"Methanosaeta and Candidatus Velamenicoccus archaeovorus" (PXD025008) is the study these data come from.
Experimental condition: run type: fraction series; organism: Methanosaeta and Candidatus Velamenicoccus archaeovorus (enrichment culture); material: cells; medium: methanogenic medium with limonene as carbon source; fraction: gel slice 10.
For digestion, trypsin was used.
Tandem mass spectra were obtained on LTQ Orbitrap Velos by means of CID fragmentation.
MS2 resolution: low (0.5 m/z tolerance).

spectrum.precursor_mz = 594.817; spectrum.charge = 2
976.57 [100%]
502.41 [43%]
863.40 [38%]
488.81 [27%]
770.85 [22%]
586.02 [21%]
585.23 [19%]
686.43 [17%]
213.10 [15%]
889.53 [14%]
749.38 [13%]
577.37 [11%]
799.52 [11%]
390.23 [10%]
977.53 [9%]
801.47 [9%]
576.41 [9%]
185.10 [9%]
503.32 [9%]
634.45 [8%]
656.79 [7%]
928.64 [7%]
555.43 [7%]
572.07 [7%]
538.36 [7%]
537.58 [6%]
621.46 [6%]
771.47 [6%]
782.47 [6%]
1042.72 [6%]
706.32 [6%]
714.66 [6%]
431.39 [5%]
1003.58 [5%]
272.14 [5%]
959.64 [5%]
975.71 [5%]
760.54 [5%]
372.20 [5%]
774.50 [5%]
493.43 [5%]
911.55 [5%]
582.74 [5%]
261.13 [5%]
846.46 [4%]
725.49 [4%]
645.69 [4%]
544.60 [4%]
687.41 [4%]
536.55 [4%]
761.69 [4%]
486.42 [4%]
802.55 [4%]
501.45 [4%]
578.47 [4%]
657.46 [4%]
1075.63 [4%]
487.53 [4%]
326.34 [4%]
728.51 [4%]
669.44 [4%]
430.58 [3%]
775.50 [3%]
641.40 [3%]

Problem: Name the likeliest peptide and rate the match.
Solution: {"LVINDMIENK": "99%"}

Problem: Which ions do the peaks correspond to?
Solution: 261.13 is y2; 390.23 is y3; 503.32 is y4; 634.45 is y5; 749.38 is y6; 863.40 is y7; 976.57 is y8; 488.81 is y8^2+; 1075.63 is y9; 213.10 is b2; 326.34 is b3; 555.43 is b5; 686.43 is b6; 799.52 is b7; 928.64 is b8; 1042.72 is b9; 372.20 is y3-18; 486.42 is y4-17; 846.46 is y7-17; 669.44 is b6-17; 782.47 is b7-17; 911.55 is b8-17; 185.10 is a2; 771.47 is a7; 586.02 is precursor-18^2+; 687.41 is b6 isotope; 977.53 is y8 isotope

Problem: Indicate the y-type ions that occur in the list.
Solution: y2, y3, y4, y5, y6, y7, y8 and y9.

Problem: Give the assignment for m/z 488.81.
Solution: m/z 488.81 is y8^2+: the last 8 residues (INDMIENK), charge 2+.

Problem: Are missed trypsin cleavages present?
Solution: No.

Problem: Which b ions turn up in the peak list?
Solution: b2, b3, b5, b6, b7, b8 and b9.